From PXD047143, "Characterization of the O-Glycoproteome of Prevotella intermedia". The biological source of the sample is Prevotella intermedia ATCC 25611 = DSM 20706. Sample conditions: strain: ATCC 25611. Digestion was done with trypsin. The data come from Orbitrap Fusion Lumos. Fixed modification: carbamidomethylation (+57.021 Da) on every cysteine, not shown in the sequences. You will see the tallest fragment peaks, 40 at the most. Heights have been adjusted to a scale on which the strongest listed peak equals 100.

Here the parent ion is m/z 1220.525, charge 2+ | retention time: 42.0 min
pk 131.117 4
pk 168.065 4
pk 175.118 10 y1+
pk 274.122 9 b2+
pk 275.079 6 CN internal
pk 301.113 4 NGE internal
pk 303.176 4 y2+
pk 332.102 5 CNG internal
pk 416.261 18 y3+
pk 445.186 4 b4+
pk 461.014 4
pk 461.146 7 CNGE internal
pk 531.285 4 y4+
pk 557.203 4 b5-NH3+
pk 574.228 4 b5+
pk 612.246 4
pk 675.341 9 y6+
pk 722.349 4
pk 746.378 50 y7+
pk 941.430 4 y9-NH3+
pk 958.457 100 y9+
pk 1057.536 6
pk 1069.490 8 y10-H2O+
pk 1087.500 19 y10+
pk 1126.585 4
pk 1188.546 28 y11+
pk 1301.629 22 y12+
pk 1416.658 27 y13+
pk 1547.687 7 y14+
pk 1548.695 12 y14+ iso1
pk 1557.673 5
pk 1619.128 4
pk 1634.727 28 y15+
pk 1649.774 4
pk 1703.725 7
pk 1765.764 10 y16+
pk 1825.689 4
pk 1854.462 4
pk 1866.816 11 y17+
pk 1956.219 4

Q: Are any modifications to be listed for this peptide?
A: Modifications to report: none.

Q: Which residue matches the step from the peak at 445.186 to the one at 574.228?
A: It works out to 129.042, which fits glutamate (E) (residue mass 129.043).

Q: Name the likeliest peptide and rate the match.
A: ICNGETMSMDLTEPDAGSDLQR
How sure: 0.99